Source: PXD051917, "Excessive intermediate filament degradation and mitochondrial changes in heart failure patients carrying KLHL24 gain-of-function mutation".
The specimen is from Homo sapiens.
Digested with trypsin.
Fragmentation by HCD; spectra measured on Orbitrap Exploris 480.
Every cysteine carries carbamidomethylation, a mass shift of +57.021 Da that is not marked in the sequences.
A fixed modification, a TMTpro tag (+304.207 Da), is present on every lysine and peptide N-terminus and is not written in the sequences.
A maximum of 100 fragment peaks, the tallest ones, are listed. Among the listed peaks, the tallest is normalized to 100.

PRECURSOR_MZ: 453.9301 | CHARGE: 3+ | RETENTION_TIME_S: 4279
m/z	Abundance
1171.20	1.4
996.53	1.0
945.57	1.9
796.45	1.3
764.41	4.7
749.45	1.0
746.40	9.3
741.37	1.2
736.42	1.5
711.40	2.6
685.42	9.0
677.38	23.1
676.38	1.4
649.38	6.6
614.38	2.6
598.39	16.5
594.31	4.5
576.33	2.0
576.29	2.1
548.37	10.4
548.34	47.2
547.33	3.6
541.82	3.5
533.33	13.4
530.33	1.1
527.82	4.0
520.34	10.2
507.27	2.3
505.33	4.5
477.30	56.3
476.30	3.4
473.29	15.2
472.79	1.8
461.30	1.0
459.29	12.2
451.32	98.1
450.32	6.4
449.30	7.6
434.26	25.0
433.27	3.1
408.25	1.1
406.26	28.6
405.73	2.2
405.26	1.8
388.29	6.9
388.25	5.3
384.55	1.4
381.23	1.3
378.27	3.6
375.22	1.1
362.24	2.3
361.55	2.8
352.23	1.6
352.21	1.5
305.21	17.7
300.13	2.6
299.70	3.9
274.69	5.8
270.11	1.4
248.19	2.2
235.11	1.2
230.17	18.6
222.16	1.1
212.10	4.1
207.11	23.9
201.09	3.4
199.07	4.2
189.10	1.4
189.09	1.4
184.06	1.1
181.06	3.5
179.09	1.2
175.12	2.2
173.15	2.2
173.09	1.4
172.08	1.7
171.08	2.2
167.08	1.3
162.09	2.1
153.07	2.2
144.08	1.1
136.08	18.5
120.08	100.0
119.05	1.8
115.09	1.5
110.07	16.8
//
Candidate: SDSFAPK (fairly confident)
Monoisotopic mass: 1358.7691 Da
Precursor mass error: -0.5 ppm
Intensity explained: 33%
Bonds covered: 5 of 6
Source protein: Thyroid hormone receptor-associated protein 3 (THRAP3, Q9Y2W1)
Protein positions: 390-396
Precursor neutral mass: 1358.768 Da
Stretches of unproven order: S1-D2
Fragment annotation:
mz,ion
120.08,imm F
274.69,y2 2+
305.21,cleaved tag
451.32,y1
507.27,b2
548.37,y2
576.29,b3-H2O
594.31,b3
741.37,b4
749.45,y4-NH3